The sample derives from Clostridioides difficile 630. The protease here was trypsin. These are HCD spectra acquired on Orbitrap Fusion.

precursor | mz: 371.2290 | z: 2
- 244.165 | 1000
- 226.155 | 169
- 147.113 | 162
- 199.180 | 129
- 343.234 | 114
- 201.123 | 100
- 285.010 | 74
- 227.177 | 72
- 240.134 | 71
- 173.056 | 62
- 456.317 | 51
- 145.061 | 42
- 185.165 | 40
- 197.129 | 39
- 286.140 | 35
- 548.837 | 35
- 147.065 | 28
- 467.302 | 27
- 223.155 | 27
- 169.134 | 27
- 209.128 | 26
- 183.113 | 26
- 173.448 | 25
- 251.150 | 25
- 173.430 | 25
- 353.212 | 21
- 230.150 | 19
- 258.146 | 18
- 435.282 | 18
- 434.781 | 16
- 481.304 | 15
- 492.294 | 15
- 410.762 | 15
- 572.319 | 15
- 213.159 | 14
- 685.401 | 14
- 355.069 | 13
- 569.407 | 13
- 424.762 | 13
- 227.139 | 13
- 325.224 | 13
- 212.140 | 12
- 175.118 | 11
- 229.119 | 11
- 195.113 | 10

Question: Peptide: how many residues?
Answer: It contains 7 residues.

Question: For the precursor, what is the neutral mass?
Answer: M = (m/z − 1.00728) × 2 = 740.443 Da.

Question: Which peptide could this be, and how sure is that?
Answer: GDIIVPK
Probability: 98%

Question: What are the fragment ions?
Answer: 147.113 = y1 | 244.165 = y2 | 343.234 = y3 | 456.317 = y4 | 569.407 = y5 | 173.056 = b2 | 286.140 = b3 | 226.155 = y2-18 | 227.139 = y2-17 | 325.224 = y3-18 | 145.061 = a2 | 258.146 = a3 | 169.134 = VP-28 internal | 185.165 = IV-28 internal | 197.129 = VP internal | 199.180 = II-28 internal | 201.123 = DI-28 internal | 213.159 = IV internal | 227.177 = II internal | 229.119 = DI internal

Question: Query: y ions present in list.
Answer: y1, y2, y3, y4 and y5.

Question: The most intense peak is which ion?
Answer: m/z 244.165 is y2: the last 2 residues (PK), charge 1+.

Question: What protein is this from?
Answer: Elongation factor 4 (lepA, Q182F4), residues 410 to 416.